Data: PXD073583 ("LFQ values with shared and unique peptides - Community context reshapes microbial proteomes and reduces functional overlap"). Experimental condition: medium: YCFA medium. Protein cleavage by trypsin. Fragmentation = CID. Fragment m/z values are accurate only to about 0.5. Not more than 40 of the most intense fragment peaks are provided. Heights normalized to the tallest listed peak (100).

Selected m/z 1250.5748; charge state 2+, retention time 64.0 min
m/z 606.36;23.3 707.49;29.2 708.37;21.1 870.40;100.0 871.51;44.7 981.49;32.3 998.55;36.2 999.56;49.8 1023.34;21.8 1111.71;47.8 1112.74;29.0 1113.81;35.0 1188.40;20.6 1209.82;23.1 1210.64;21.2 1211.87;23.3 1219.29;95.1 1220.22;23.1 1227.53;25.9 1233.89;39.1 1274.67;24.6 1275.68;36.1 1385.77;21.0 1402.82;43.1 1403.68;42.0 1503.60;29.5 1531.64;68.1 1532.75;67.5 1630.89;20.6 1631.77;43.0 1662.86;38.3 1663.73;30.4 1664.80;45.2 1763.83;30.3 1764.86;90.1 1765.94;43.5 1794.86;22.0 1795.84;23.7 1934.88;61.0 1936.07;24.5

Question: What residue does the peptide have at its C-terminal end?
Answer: Lysine (K).

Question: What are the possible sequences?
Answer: M[Oxidation]QYQGLTMEQYLQYTGTTAEK (confidence 99%)

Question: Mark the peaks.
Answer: 870.40 -> y8, 1531.64 -> y13, 1532.75 -> y13 isotope, 1111.71 -> y10, 871.51 -> y8 isotope, 1402.82 -> y12, 1403.68 -> y12 isotope, 1662.86 -> y14, 998.55 -> y9, 1663.73 -> y14 isotope, 1763.83 -> y15, 707.49 -> y7, 1112.74 -> y10 isotope, 1274.67 -> y11, 606.36 -> y6 or b5-H2O, 1385.77 -> y12-NH3, 1630.89 -> b13

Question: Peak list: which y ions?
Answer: y7, y8, y9, y10, y11, y12, y13, y14 and y15.

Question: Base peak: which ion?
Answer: The peak at m/z 870.40 is y8: the last 8 residues (YTGTTAEK), charge 1+.

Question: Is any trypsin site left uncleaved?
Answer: No, none.